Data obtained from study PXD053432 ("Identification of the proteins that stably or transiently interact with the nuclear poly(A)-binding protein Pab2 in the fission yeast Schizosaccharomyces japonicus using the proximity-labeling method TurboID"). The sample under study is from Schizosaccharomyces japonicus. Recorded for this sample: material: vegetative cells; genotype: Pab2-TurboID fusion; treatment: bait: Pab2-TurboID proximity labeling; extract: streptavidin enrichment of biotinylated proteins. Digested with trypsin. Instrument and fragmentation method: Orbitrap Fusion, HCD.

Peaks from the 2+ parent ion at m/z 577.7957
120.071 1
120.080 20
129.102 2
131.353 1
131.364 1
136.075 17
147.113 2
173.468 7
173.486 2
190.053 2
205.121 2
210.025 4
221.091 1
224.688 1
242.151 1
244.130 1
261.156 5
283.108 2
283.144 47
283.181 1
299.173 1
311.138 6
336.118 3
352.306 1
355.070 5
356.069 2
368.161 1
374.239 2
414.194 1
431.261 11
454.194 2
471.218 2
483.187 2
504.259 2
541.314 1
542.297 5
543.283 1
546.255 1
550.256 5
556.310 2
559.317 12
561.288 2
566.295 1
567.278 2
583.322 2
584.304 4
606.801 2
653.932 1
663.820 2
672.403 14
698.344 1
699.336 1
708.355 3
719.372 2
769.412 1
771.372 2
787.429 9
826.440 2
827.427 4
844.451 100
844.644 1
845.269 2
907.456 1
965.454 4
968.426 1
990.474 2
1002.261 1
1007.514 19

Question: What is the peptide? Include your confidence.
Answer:
1. FYGDLQGLNK (99%)

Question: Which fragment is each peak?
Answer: y8+ (844.451), a2+ (283.144), imm(F) (120.080), y9+ (1007.514), imm(Y) (136.075), y6+ (672.403), y5+ (559.317), y4+ (431.261), y7+ (787.429), b2+ (311.138), y2+ (261.156), y5-NH3+ (542.297), y8-NH3+ (827.427), int(YGD) (336.118), y8-H2O+ (826.440), y3+ (374.239), b4+ (483.187), b9-H2O+ (990.474), y9++ (504.259), y1-H2O+ (129.102), y1+ (147.113), y2-NH3+ (244.130), int(LQG) (299.173), b3+ (368.161), int(LQ) (242.151), int(YG) (221.091), y7-H2O+ (769.412)